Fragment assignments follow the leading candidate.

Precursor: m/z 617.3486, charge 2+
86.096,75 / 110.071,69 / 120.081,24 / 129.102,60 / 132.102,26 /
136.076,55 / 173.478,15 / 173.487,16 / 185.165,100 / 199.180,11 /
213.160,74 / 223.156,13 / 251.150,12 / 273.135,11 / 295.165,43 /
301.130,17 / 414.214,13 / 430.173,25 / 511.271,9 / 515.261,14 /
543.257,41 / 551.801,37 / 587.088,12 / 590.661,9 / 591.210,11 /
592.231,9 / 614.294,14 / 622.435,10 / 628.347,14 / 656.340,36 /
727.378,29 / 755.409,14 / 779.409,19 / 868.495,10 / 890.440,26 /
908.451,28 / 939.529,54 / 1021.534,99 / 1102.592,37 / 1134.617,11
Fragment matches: 132.102 [y1 +L]; 295.165 [y2 +Y]; 779.409 [y6]; 908.451 [y7 +E]; 1021.534 [y8 +L]; 511.271 [y8++]; 1134.617 [y9 +L]; 213.160 [b2 +VL]; 755.409 [b6]; 868.495 [b7 +I]; 939.529 [b8 +A]; 1102.592 [b9 +Y]; 551.801 [b9++]; 890.440 [y7-H2O]; 185.165 [a2]; 223.156 [internal HI-CO]; 251.150 [internal HI]; 273.135 [internal YH-CO]; 301.130 [internal YH]; 414.214 [internal YHI]; 430.173 [internal EYH]; 543.257 [internal LEYH]; 86.096 [immonium L/I]; 110.071 [immonium H]; 136.076 [immonium Y]
Likeliest peptide: VLLEYHIAYL, high, 99%
Modified residues: none
Calculated monoisotopic mass: 1232.6805 Da
Intensity explained: 76%
Bonds covered: 8 of 9
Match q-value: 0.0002
Species: Homo sapiens
Order not fixed by the main ion series: Y5-H6

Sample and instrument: The sample was obtained from Homo sapiens. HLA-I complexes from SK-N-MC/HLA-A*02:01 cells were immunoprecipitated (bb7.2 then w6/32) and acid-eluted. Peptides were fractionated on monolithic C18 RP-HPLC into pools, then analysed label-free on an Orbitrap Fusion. Digestion enzyme: none used. Fragmentation: HCD; instrument: Orbitrap Fusion.